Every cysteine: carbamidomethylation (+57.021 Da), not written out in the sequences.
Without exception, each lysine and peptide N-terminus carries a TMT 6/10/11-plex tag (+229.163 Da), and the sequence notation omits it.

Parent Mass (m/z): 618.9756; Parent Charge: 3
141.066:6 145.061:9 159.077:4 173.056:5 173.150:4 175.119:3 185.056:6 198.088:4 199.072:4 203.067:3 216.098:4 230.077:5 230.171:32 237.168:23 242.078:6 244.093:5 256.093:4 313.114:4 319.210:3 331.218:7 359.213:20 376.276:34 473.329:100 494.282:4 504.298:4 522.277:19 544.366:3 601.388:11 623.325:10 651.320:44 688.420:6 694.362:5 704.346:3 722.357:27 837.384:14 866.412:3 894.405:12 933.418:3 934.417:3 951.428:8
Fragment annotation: y1 = 376.276; y2 = 473.329; y2(2+) = 237.168; y3 = 544.366; y4 = 601.388; y5 = 688.420; b1 = 359.213; b2 = 522.277; b3 = 651.320; b4 = 722.357; b5 = 837.384; b6 = 894.405; b7 = 951.428; b4-H2O = 704.346; b7-H2O = 933.418; a1 = 331.218; a2 = 494.282; a3 = 623.325; a4 = 694.362; a6 = 866.412; internal-GT-H2O = 141.066; internal-SG = 145.061; internal-GT = 159.077; internal-N[Deamidated]G = 173.056; internal-DS-H2O = 185.056; internal-GGT-H2O = 198.088; internal-DS = 203.067; internal-GGT = 216.098; internal-N[Deamidated]GG = 230.077; internal-AN[Deamidated]G = 244.093; tag ion = 230.171; b7-H2O isotope = 934.417
Possible peptides:
#1 EYEAN[Deamidated]GGTDSGAPK (confidence 99%)
Matched intensity: 93%
Backbone bonds with an ion: 12 of 13
Source protein: High mobility group protein Z (HmgZ, Q06943)
Residues: 70-83
Residues the ladder does not order: T8-D9

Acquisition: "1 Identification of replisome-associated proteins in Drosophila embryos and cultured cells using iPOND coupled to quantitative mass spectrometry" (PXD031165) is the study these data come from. The material is from Drosophila melanogaster. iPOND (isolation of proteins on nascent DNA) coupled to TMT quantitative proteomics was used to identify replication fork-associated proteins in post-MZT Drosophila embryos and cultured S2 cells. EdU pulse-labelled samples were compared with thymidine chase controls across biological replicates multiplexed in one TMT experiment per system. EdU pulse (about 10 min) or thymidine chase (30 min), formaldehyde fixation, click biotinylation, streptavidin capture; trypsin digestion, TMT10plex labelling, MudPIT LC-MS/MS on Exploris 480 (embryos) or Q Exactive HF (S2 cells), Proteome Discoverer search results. Experimental condition: extract: iPOND streptavidin pull-down of EdU-labelled nascent chromatin; multiplexed conditions: EdU pulse and thymidine chase replicates. enzyme=trypsin. Fragmentation method: HCD.